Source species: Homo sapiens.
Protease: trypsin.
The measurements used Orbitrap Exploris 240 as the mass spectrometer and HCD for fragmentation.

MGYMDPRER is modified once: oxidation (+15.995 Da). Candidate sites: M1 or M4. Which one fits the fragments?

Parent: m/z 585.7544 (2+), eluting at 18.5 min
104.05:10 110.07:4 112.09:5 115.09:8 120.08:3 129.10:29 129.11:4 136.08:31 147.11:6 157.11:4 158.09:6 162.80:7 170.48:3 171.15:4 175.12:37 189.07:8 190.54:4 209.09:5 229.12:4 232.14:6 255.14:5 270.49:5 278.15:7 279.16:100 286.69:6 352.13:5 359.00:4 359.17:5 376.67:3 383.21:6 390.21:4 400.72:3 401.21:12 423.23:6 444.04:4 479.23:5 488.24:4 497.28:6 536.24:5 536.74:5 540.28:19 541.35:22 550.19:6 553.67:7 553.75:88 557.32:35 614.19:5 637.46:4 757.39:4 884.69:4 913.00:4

Judged by b2 at 189.07 and b3 at 352.13, the fit is to M4 and not to M1. Modified at M4: MGYM(+15.99)DPRER.

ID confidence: fairly confident
Ions assigned: Imm-M at 104.05 | Imm-R-17 at 112.09 | Imm-Y at 136.08 | y1-18 at 157.11 | y1-17 at 158.09 | y1 at 175.12 | b2 at 189.07 | y4^2 at 279.16 | b3 at 352.13 | int PRE at 383.21 | y4-17 at 540.28 | prec-64^2 at 553.75 | y4 at 557.32 | b5 at 614.19